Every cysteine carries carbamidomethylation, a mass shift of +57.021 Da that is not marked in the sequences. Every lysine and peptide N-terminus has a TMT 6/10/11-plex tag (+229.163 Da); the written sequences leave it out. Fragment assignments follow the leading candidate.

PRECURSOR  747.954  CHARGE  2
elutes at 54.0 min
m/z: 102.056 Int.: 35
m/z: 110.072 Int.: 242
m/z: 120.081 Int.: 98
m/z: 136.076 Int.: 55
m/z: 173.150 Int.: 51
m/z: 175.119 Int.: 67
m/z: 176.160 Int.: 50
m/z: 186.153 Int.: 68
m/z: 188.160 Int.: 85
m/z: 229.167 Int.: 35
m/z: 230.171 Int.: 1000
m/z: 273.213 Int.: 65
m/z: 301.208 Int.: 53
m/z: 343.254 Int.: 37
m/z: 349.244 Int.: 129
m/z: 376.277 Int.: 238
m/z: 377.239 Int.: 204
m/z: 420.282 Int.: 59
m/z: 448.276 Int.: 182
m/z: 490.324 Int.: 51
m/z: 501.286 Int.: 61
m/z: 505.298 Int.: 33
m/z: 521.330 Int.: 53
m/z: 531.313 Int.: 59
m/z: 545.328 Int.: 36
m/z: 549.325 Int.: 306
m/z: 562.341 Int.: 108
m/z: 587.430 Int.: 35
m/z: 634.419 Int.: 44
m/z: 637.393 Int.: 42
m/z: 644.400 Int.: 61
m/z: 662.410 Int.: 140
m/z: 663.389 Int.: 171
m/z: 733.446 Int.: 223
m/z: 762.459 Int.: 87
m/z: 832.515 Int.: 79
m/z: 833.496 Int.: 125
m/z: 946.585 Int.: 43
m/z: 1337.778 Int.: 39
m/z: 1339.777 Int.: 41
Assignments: y1 +K = 376.28, y3 +GE = 562.34, y4 +T = 663.39, y5 +V = 762.46, y6 +A = 833.50, y7 +I = 946.59, b1 +F = 377.24, b2 +A = 448.28, b3 +T = 549.33, b4 +I = 662.41, b5 +A = 733.45, b6 +V = 832.52, b3-H2O = 531.31, b4-H2O = 644.40, a1 = 349.24, a2 = 420.28, a3 = 521.33, Imm-E = 102.06, Imm-F = 120.08, tag ion = 230.17
Hits: {"FATIAVTGEK": "secure, 99%"}
Calculated mass: 1493.8859 Da
Share of listed intensity explained: 74%
Bonds covered: 8 of 9
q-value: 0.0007
Precursor neutral mass: 1493.893 Da
Termini: one end was not made by the enzyme
Residues whose order the peaks leave open: G8-E9

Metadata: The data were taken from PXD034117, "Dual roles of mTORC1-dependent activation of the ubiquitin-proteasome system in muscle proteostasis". Material from Mus musculus was analysed. Conditions of this sample: material: skeletal muscle. Peptides were produced with trypsin as the protease. Analysis was carried out on Q Exactive HF.